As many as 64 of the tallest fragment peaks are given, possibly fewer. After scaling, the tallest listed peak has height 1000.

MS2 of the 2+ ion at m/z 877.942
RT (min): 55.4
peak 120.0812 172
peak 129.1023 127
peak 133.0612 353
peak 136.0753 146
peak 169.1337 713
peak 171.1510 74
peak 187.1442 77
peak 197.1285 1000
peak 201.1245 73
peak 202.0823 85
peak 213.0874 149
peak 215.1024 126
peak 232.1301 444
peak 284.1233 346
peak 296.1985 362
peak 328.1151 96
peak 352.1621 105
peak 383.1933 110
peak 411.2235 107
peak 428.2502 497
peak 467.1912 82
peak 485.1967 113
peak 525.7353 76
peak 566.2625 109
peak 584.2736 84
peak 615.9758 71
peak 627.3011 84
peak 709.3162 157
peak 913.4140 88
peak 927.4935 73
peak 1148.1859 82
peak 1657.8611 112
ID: SNPDAVSLEDTVVPVVN (very likely, 90%)
Elemental formula: C75H123N19O29
Calculated mass: 1753.8734 Da
Intensity explained: 46%
Backbone bonds with an ion: 7 of 16
Measured neutral mass: 1753.869 Da
Peptide ends: one end was not made by the enzyme
Fragment matches: 133.0612: y1 +N, 232.1301: y2 +V, 428.2502: y4 +PV, 202.0823: b2 +SN, 485.1967: b5 +PDA, 584.2736: b6 +V, 913.4140: b9 +SLE, 215.1024: y2-NH3, 411.2235: y4-NH3, 467.1912: b5-H2O, 566.2625: b6-H2O, 284.1233: internal-PDA, 296.1985: internal-VVP, 383.1933: internal-PDAV

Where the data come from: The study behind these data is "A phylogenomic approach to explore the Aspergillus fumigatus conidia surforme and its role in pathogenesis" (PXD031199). Experimental condition: material: conidial surface peptides (trypsin shaving); medium: potato dextrose agar. Proteins were proteolysed with trypsin. Acquisition instrument: Q Exactive HF.